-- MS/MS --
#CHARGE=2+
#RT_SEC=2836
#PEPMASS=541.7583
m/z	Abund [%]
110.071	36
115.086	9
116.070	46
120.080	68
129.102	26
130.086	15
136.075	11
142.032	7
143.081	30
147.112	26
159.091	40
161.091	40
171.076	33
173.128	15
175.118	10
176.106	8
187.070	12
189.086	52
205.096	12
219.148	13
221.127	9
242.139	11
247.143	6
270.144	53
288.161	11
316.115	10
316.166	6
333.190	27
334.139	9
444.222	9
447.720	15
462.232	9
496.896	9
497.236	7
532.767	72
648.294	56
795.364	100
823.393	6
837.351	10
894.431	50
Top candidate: STVFGEEWK 99%
PTMs: none | Molecular formula: C50H71N11O16 | Monoisotopic mass: 1081.5080 Da | Mass error: -5.5 ppm | Intensity explained: 68% | Cleavages seen: 6 of 8 | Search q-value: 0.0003 | From protein: AT-rich interactive domain-containing protein 2 (ARID2, Q68CP9) | Residues: 218-226 | Organism: Homo sapiens | Observed mass: 1081.502 Da | Order not fixed by the main ion series: S1-T2, G5-E6
Fragment annotation: {"147.112": "y1", "333.190": "y2", "462.232": "y3", "648.294": "y5", "795.364": "y6", "894.431": "y7", "447.720": "y7(2+)", "189.086": "b2", "129.102": "y1-H2O", "130.086": "y1-NH3", "316.166": "y2-NH3", "444.222": "y3-H2O", "171.076": "b2-H2O", "270.144": "b3-H2O", "161.091": "a2", "187.070": "int(GE)", "205.096": "int(FG)", "219.148": "int(VF-CO)", "247.143": "int(VF)", "334.139": "int(FGE)", "120.080": "immonium F", "159.091": "immonium W"}

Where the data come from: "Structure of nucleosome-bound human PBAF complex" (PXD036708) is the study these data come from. The sample was sourced from Homo sapiens. Sample details: strain: Expi293F; material: purified recombinant PBAF complex bound to acetylated nucleosome; treatment: DSS cross-linking with ADP-BeF3. Proteins were proteolysed with trypsin. Instrument and fragmentation method: Q Exactive, HCD.